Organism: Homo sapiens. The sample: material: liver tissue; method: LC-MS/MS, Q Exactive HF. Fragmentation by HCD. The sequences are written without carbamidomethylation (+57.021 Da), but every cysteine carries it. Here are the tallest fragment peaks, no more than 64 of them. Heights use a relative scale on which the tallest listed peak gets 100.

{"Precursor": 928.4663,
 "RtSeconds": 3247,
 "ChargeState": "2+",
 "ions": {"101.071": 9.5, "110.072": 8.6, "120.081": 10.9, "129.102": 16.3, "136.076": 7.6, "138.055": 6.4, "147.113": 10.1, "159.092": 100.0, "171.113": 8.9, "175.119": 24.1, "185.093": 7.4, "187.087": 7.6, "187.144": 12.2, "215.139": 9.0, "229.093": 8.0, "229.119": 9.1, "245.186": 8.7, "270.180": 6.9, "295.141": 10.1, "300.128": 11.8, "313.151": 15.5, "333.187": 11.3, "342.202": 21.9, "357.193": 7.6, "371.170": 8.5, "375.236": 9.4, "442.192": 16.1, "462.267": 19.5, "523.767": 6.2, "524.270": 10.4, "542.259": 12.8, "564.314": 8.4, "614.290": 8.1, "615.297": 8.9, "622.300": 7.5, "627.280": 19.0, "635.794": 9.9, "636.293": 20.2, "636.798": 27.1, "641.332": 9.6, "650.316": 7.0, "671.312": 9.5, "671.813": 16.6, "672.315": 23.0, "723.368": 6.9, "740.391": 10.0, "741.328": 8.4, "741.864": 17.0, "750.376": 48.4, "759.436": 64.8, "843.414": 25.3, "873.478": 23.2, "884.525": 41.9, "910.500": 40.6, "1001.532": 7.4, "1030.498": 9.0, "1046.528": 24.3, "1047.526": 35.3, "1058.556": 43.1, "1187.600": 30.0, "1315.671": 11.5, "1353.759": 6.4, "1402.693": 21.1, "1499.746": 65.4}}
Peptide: VAWPSQEGQNPSLSSIR
Estimated probability: 99%
Precursor error: -2.4 ppm
Backbone bonds with an ion: 12 of 16
Measured neutral mass: 1854.918 Da
Stretches of unproven order: V1-A2, P11-L13, S15-I16
Peak annotations: imm. Q (101.07), imm. W (159.09), b2 (171.11), y1 (175.12), int PS (185.09), int PSQ-H2O (295.14), int GQN (300.13), int PSQ (313.15), b3 (357.19), int WPS (371.17), y3 (375.24), int PSQE (442.19), y4 (462.27), y14-NH3²⁺ (741.86), y14²⁺ (750.38), y7 (759.44), y15²⁺ (843.41), y8 (873.48), y9 (1001.53), y10 (1058.56), y11 (1187.60), y12 (1315.67), y13 (1402.69), y14 (1499.75)